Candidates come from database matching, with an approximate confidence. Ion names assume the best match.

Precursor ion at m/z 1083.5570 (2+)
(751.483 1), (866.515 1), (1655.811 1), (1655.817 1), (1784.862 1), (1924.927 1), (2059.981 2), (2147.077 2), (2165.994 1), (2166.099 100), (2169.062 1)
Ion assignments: 2166.10 is precursor, 1924.93 is y16, 866.52 is b7, 751.48 is b6
Rank 1: KLLPWIDGLMDANEEFFK
Reliability: 0.60
Competing matches: n/a
Observed mass: 2165.099 Da

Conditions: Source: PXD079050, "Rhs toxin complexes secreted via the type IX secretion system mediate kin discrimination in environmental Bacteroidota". The sample analysed here came from Chryseobacterium nematophagum. The sample: material: culture supernatant (secreted proteins); time: overnight culture; extract: TCA precipitation. Proteins were cut into peptides with trypsin. Mass spectrometer: timsTOF HT.